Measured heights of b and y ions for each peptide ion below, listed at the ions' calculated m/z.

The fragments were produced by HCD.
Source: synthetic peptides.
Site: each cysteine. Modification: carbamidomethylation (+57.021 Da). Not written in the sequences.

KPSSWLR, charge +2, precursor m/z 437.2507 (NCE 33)
175.1190 [90] "y_1"
226.1550 [40] "b_2"
288.2030 [20] "y_2"
373.2032 [140] "y_6^2"
474.2823 [20] "y_3"
561.3143 [90] "y_4"
648.3464 [350] "y_5"
745.3992 [1000] "y_6"

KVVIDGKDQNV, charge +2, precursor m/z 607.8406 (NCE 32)
118.0863 [12] "y_1"
228.1707 [234] "b_2"
232.1292 [74] "y_2"
327.2391 [370] "b_3"
428.2504 [37] "b_8^2"
440.3231 [296] "b_4"
492.2797 [37] "b_9^2"
549.3011 [49] "b_10^2"
555.3501 [99] "b_5"
603.3097 [86] "y_5"
660.3311 [234] "y_6"
740.4665 [37] "b_7"
775.3581 [1000] "y_7"
855.4935 [49] "b_8"
888.4421 [703] "y_8"
983.5520 [62] "b_9"
987.5106 [642] "y_9"
1086.5790 [173] "y_10"

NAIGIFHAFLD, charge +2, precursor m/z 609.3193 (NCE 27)
134.0448 [130] "y_1"
186.0873 [760] "b_2"
247.1288 [240] "y_2"
299.1714 [720] "b_3"
356.1928 [100] "b_4"
486.2585 [40] "b_9^2"
516.7793 [110] "y_9^2"
602.2933 [110] "y_5"
749.3617 [170] "y_6"
824.4413 [70] "b_8"
862.4457 [100] "y_7"
919.4672 [1000] "y_8"
971.5098 [250] "b_9"
1032.5513 [410] "y_9"
1103.5884 [20] "y_10"

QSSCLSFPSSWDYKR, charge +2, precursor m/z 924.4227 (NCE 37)
175.1190 [220] "y_1"
216.0979 [90] "b_2"
303.1299 [110] "b_3"
303.2139 [50] "y_2"
463.1606 [20] "b_4"
466.2773 [340] "y_3"
581.3042 [30] "y_4"
767.3835 [50] "y_5"
854.4155 [80] "y_6"
941.4476 [90] "y_7"
1038.5004 [1000] "y_8"
1185.5687 [220] "y_9"
1272.6007 [350] "y_10"
1385.6848 [90] "y_11"
1545.7155 [30] "y_12"

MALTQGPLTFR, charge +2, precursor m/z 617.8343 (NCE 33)
175.1190 [70] "y_1"
203.0849 [640] "b_2"
316.1689 [230] "b_3"
322.1874 [80] "y_2"
409.7296 [20] "y_7^2"
417.2166 [90] "b_4"
423.2350 [90] "y_3"
460.2534 [40] "y_8^2"
516.7955 [10] "y_9^2"
536.3191 [10] "y_4"
545.2752 [20] "b_5"
602.2966 [20] "b_6"
633.3719 [310] "y_5"
690.3933 [1000] "y_6"
818.4519 [580] "y_7"
919.4996 [750] "y_8"
1032.5836 [240] "y_9"
1103.6207 [100] "y_10"